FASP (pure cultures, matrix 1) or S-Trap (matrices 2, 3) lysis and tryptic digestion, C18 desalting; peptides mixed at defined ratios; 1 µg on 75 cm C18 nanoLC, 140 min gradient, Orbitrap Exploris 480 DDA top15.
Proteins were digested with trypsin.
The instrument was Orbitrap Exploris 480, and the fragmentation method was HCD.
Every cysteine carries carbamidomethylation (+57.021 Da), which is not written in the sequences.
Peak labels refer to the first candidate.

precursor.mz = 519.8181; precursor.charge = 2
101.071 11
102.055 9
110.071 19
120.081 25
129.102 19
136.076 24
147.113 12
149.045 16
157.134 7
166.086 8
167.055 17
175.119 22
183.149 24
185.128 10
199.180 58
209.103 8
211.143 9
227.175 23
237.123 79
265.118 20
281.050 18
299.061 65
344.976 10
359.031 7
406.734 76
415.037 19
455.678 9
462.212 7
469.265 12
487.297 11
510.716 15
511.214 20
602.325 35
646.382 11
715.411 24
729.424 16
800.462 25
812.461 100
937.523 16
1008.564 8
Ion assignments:
- y_1+ +R, 175.119
- y_4+ +QIA, 487.297
- y_5+ +D, 602.325
- y_6+ +L, 715.411
- y_7+ +P, 812.461
- y_7++, 406.734
- b_2+ +IL, 227.175
- a_2+, 199.180
- Imm-Q, 101.071
Best match: ILPLDQIAR, 99%
PTMs: none
Chemical formula: C47H83N13O13
Share of listed intensity explained: 39%
Neutral mass: 1037.622 Da
Stretches of unproven order: Q6-A8